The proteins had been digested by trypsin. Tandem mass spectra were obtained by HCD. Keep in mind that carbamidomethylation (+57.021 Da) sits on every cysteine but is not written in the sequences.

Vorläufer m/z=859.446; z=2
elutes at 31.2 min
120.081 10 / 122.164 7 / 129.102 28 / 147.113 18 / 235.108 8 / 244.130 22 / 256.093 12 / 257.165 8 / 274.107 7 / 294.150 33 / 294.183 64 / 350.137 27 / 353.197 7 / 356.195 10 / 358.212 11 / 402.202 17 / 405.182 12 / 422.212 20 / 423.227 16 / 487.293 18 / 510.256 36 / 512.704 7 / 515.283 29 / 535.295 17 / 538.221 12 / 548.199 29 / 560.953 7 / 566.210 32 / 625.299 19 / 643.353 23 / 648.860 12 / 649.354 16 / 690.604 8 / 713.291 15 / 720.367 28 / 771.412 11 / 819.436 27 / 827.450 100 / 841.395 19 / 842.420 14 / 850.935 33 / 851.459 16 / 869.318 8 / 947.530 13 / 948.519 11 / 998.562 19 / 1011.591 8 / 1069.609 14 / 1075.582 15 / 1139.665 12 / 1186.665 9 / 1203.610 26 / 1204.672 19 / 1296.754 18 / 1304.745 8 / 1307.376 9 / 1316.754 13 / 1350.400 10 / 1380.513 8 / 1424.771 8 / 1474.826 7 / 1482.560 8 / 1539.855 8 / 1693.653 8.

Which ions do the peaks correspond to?
y_1+: 147.113
y_2+: 294.150
y_3+: 422.212
y_4+: 535.295
y_6+: 720.367
y_7+: 819.436
y_9+: 1075.582
y_10+: 1203.610
b_2+: 244.130
b_4+: 402.202
b_5+: 515.283
b_6+: 643.353
b_7+: 771.412
b_12++: 648.860
b_13+: 1424.771
y_1-H2O+: 129.102
y_3-CH4SO+: 358.212
y_3-NH3+: 405.182
a_5+: 487.293
precursor-CH4SO++: 827.450
precursor-NH3++: 850.935
int(DSA-H2O): 256.093
int(DSA): 274.107
int(QQV): 356.195

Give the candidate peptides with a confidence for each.
KDSAIQQQVANLQM[+15.9949]K
Estimated confidence: confident
Could also be: none

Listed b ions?
b2, b4, b5, b6, b7, b12 and b13.

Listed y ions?
y1, y2, y3, y4, y6, y7, y9 and y10.

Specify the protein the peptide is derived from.
Cytoplasmic dynein 1 heavy chain 1 (DYNC1H1, Q14204), residues 1228 to 1242.